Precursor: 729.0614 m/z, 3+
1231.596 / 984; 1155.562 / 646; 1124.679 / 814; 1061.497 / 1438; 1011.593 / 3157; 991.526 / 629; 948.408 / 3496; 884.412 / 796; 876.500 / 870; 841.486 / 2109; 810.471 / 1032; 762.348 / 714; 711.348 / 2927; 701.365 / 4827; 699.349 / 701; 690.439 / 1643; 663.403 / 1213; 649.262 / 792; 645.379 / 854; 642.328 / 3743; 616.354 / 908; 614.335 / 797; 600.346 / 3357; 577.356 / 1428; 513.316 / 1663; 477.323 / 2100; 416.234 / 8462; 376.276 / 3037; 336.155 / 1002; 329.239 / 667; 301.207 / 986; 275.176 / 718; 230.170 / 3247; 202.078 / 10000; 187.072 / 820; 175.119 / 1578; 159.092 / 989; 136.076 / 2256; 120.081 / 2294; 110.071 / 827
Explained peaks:
m/z 175.119: y1
m/z 513.316: y4
m/z 600.346: y5
m/z 841.486: y7
m/z 1011.593: y9
m/z 1124.679: y10
m/z 649.262: b5
m/z 762.348: b6
m/z 948.408: b8
m/z 1061.497: b9
m/z 1231.596: b11
m/z 884.412: b8-CH4SO
Peptide: SREEM[Oxidation]IGEIIGLLQSPIQR
Reliability: secure, 99%
Alternative assignments: none close
Modifications: oxidation on M5 | Elemental formula: C93H161N27O31S | Mass error: +2.3 ppm | Residues the ladder does not order: S1-M5, G7-E8, L13-Q14, P16-Q18

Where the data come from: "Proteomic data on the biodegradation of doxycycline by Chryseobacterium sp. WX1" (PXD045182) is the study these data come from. Organism(s): Chryseobacterium sp. P567. The peptides result from digestion with trypsin. How were the spectra acquired? On Orbitrap Exploris 480, using HCD.